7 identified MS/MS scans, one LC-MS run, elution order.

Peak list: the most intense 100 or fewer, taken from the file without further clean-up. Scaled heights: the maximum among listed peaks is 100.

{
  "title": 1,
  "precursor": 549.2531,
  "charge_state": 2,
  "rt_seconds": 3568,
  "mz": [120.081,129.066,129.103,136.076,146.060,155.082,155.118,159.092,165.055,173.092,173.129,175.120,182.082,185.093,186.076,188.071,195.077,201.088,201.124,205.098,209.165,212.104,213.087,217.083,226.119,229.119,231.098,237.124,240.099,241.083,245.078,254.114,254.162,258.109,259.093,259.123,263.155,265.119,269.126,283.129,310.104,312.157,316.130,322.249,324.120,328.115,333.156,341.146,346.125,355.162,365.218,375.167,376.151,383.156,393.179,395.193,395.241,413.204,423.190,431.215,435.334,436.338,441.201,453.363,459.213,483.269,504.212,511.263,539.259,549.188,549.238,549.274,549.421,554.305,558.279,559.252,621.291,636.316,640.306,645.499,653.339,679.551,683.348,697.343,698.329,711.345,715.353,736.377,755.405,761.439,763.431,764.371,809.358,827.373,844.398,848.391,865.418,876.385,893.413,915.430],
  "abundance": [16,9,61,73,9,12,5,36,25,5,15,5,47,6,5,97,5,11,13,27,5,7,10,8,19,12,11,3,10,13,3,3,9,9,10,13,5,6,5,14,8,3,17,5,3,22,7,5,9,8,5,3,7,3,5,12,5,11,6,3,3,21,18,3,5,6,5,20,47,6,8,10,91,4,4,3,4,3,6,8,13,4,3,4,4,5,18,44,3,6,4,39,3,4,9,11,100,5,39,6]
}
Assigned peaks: {"205.098": "y(1)", "559.252": "y(4)", "715.353": "y(5)", "844.398": "y(6)", "915.430": "y(7)", "254.114": "b(3)", "383.156": "b(4)", "539.259": "b(5)", "636.316": "b(6)", "764.371": "b(7)", "893.413": "b(8)", "316.130": "y(2)-H2O", "697.343": "y(5)-H2O", "698.329": "y(5)-NH3", "827.373": "y(6)-NH3", "876.385": "b(8)-NH3", "155.082": "a(2)", "226.119": "a(3)", "355.162": "a(4)", "511.263": "a(5)", "736.377": "a(7)", "865.418": "a(8)", "159.092": "immonium W"}
Rank 1: [Gln->pyro-Glu]-QAAERPQEW [0.99]
Protein: NF-kappa-B inhibitor alpha (NFKBIA, P25963); Neutral mass: 1096.492 Da

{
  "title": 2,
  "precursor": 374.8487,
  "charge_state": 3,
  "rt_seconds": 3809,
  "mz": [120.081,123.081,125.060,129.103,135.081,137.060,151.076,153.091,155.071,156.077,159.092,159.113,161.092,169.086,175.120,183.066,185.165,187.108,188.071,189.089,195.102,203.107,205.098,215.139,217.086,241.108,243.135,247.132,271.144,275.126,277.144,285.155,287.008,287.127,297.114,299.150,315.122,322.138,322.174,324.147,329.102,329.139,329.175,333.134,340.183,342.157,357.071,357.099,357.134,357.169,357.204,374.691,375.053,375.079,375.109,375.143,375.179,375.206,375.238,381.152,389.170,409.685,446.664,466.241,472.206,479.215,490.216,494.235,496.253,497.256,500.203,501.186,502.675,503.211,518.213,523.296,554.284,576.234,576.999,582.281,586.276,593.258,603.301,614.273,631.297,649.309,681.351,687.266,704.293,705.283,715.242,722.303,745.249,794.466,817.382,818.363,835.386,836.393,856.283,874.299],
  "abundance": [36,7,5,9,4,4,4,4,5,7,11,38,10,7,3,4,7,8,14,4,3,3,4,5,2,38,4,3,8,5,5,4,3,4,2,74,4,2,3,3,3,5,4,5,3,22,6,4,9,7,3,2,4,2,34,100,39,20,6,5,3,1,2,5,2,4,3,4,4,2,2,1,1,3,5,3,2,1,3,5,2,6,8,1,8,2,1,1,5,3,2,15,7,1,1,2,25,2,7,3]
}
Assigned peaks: {"205.098": "y(1)", "342.157": "y(2)", "479.215": "y(3)", "593.258": "y(4)", "722.303": "y(5)", "835.386": "y(6)", "189.089": "b(2)", "324.147": "y(2)-H2O", "576.234": "y(4)-NH3", "704.293": "y(5)-H2O", "705.283": "y(5)-NH3", "817.382": "y(6)-H2O", "818.363": "y(6)-NH3", "409.685": "y(6)-NH3(2+)", "161.092": "a(2)", "159.092": "immonium W", "836.393": "y(6) 13C"}
Rank 1: TSVLENHHW [0.99]
Protein: High affinity 3',5'-cyclic-AMP phosphodiesterase 7A (PDE7A, Q13946); Neutral mass: 1121.524 Da

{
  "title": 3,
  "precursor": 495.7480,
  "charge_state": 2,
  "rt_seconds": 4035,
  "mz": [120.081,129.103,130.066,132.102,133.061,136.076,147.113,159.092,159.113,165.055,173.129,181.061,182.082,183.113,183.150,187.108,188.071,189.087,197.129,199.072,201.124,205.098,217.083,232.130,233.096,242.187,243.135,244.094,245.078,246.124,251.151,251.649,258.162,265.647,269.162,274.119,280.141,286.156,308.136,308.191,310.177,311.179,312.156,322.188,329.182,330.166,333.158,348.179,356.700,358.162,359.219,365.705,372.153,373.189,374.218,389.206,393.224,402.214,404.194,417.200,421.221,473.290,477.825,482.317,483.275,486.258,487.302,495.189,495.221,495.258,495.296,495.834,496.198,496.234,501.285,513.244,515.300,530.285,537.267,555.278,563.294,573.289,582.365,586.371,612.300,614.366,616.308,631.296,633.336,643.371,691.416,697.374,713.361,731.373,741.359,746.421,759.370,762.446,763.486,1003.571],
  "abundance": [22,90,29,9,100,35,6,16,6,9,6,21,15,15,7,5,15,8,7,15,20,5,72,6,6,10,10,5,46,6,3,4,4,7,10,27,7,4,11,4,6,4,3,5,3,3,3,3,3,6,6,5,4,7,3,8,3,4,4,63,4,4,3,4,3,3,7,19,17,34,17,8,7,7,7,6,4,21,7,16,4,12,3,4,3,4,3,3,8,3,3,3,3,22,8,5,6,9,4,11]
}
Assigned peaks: {"133.061": "y(1)", "232.130": "y(2)", "633.336": "y(5)", "746.421": "y(6)", "245.078": "b(2)", "358.162": "b(3)", "486.258": "b(4)", "573.289": "b(5)", "759.370": "b(6)", "616.308": "y(5)-NH3", "555.278": "b(5)-H2O", "741.359": "b(6)-H2O", "217.083": "a(2)", "330.166": "a(3)", "731.373": "a(6)", "373.189": "internal SWV", "402.214": "internal KSW", "501.285": "internal KSWV", "515.300": "internal LKSW", "159.092": "immonium W"}
Rank 1: DELKSWVN [0.99]
Protein: Spectrin alpha chain, non-erythrocytic 1 (SPTAN1, Q13813); Neutral mass: 989.481 Da

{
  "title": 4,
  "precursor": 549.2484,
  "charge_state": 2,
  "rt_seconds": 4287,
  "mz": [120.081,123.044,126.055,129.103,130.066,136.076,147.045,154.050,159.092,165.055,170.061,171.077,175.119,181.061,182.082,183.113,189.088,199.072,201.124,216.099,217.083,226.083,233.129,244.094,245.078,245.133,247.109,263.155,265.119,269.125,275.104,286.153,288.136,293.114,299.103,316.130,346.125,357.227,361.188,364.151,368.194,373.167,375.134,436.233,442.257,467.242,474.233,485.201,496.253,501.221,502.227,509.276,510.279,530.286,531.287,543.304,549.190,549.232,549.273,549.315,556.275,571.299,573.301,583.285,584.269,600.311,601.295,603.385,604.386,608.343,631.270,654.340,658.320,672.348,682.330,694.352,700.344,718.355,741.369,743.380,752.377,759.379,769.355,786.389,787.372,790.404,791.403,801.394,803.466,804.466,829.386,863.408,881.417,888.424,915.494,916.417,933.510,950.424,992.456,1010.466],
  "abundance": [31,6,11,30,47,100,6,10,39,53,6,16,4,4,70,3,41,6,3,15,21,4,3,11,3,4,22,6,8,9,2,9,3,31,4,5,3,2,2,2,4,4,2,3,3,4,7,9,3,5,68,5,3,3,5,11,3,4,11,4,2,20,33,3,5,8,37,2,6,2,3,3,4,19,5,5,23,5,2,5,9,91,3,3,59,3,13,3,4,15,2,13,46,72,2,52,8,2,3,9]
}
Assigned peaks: {"182.082": "y(1)", "752.377": "y(5)", "881.417": "y(6)", "1010.466": "y(7)", "217.083": "b(2)", "346.125": "b(3)", "502.227": "b(4)", "601.295": "b(5)", "787.372": "b(6)", "916.417": "b(7)", "293.114": "y(2)-H2O", "863.408": "y(6)-H2O", "992.456": "y(7)-H2O", "199.072": "b(2)-H2O", "485.201": "b(4)-NH3", "583.285": "b(5)-H2O", "584.269": "b(5)-NH3", "189.088": "a(2)", "474.233": "a(4)", "573.301": "a(5)", "759.379": "a(6)", "888.424": "a(7)", "286.153": "internal ER", "288.136": "internal WE-CO", "316.130": "internal WE", "442.257": "internal RVW", "571.299": "internal ERVW", "136.076": "immonium Y", "159.092": "immonium W"}
Rank 1: SEERVWEY [0.99]
Protein: Vacuolar protein sorting-associated protein 18 homolog (VPS18, Q9P253); Neutral mass: 1096.482 Da

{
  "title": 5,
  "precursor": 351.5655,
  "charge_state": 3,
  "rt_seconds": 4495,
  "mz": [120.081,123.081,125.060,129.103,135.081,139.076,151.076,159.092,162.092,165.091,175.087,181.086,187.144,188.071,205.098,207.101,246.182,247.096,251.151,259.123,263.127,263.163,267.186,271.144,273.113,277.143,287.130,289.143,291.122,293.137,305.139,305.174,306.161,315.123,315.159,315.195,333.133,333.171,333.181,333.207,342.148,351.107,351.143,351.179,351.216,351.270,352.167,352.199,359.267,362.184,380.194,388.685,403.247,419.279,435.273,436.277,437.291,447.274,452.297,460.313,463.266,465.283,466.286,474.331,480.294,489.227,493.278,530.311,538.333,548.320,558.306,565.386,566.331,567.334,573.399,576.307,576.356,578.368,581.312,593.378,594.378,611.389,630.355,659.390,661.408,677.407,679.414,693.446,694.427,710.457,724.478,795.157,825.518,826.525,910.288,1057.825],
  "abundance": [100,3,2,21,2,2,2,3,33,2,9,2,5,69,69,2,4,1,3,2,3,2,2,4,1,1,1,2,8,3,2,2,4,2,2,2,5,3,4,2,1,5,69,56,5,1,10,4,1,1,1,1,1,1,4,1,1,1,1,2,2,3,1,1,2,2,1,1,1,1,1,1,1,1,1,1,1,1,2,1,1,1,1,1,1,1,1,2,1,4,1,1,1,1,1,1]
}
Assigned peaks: {"246.182": "y(2)", "359.267": "y(3)", "460.313": "y(4)", "573.399": "y(5)", "710.457": "y(6)", "480.294": "b(4)", "593.378": "b(5)", "694.427": "b(6)", "463.266": "b(4)-NH3", "576.356": "b(5)-NH3", "452.297": "a(4)", "565.386": "a(5)", "594.378": "b(5) 13C"}
Rank 1: KTIHLTLKV [0.90]
Protein: Ubiquitin D (UBD, O15205); Neutral mass: 1051.675 Da

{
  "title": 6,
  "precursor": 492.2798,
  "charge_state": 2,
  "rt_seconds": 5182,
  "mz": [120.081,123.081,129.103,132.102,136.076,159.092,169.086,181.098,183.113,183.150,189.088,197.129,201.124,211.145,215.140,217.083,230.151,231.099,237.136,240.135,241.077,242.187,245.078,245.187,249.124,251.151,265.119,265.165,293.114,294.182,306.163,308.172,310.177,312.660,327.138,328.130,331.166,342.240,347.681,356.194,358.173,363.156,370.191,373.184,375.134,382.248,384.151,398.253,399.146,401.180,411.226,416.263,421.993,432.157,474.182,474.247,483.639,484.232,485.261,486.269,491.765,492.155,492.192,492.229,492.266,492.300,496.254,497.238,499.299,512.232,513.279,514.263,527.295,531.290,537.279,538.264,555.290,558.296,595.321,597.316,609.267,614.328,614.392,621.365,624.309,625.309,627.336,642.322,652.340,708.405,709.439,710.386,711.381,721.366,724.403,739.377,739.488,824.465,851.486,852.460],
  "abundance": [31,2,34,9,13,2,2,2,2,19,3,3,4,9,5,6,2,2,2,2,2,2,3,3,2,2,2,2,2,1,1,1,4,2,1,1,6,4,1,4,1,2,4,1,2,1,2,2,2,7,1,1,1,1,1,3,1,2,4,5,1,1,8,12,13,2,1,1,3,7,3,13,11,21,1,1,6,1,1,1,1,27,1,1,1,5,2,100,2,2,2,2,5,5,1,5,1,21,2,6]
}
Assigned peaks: {"132.102": "y(1)", "245.187": "y(2)", "342.240": "y(3)", "739.488": "y(6)", "245.078": "b(2)", "401.180": "b(3)", "514.263": "b(4)", "642.322": "b(5)", "739.377": "b(6)", "370.191": "b(6)(2+)", "852.460": "b(7)", "384.151": "b(3)-NH3", "496.254": "b(4)-H2O", "497.238": "b(4)-NH3", "249.124": "b(4)-NH3(2+)", "624.309": "b(5)-H2O", "312.660": "b(5)-H2O(2+)", "721.366": "b(6)-H2O", "217.083": "a(2)", "373.184": "a(3)", "486.269": "a(4)", "614.328": "a(5)", "711.381": "a(6)", "824.465": "a(7)", "398.253": "internal RLQ", "527.295": "internal ERLQ"}
Rank 1: DERLQPLL [0.99]
Protein: DNA primase large subunit (PRIM2, P49643); Neutral mass: 982.545 Da

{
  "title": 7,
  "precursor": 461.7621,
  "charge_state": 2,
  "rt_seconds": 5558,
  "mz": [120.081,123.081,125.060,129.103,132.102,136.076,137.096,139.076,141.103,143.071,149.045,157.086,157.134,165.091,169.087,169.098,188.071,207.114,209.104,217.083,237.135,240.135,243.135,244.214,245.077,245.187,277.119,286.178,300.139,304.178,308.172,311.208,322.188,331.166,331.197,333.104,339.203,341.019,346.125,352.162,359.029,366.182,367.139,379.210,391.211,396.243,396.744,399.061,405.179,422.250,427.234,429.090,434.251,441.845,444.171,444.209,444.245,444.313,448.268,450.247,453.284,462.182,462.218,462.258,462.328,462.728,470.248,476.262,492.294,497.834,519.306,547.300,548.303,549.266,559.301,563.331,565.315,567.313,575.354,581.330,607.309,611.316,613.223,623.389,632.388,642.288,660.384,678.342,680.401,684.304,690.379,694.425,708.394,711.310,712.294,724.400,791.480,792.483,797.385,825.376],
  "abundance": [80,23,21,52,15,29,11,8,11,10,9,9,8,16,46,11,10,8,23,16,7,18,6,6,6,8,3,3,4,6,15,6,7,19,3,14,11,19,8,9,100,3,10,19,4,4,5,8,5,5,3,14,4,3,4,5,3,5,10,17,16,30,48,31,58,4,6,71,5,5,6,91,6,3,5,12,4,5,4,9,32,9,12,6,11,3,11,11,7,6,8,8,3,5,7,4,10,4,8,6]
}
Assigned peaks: {"132.102": "y(1)", "245.187": "y(2)", "453.284": "y(4)", "623.389": "y(6)", "694.425": "y(7)", "791.480": "y(8)", "396.243": "y(8)(2+)", "300.139": "b(3)", "470.248": "b(5)", "607.309": "b(6)", "678.342": "b(7)", "792.483": "y(8) 13C"}
Rank 1: MPAAVHALL [0.90]
Protein: Centrosomal protein of 192 kDa (CEP192, Q8TEP8); Neutral mass: 921.510 Da

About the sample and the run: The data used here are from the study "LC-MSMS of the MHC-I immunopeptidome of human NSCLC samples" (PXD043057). The sample material stems from Homo sapiens. Frozen tumor tissue homogenized in CHAPS lysis buffer; MHC I complexes immunoprecipitated with W6/32 antibody beads, acid-eluted, peptides desalted on C18 stage tips; label-free nanoLC-MS/MS (C18, positive mode) on Q Exactive HF or Orbitrap Exploris 480. Conditions of this sample: material: lung tumor tissue; clinical group: non-small cell lung carcinoma; extract: MHC class I immunoprecipitation (W6/32), eluted peptides. These peptides were analyzed without prior protease digestion.